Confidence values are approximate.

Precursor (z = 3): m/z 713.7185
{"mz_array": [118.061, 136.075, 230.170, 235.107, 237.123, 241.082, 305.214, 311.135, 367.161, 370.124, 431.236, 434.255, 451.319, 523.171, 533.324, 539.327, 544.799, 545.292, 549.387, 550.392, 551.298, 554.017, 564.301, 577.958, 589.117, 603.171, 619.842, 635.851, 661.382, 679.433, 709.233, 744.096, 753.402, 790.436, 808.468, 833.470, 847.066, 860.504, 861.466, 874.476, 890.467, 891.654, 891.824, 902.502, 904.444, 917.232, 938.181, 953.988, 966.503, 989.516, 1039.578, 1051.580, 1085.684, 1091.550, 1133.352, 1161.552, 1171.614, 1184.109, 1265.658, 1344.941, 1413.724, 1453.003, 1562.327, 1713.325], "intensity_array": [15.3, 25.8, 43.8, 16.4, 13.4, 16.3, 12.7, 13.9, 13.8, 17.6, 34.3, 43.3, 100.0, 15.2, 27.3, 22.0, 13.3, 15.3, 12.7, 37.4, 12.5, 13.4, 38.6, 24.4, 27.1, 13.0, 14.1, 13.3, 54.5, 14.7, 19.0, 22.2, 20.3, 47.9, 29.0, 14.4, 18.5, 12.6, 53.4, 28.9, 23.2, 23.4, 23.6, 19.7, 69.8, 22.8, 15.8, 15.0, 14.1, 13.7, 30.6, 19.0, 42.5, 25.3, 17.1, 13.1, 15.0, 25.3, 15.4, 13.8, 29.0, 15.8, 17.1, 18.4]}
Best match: (+304.21)-EVQEAQVNEEEVK(+304.21)
Assignment confidence: confident, 99%
Modifications: a TMTpro tag on the N-terminus and a TMTpro tag on K13; Elemental formula: C79[13C]14H153N19[15N]4O33; Calculated mass: 2138.1352 Da; Precursor mass error: -0.7 ppm; Explained intensity: 30%; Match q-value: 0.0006; Source protein: Ras association domain-containing protein 8 (RASSF8, Q8NHQ8); Residues: 280-292; Organism: Homo sapiens; Precursor neutral mass: 2138.134 Da
Fragment assignments: 305.214 [intact tag]; 434.255 [b1]; 451.319 [y1]; 533.324 [b2]; 550.392 [y2]; 661.382 [b3]; 679.433 [y3]; 790.436 [b4]; 808.468 [y4]; 833.470 [a5]; 861.466 [b5]; 989.516 [b6]; 1051.580 [y6]

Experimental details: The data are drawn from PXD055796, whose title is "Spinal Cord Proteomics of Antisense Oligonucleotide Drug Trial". The sample under study is from Homo sapiens. Digest: trypsin. Fragmentation by HCD; spectra measured on Orbitrap Astral.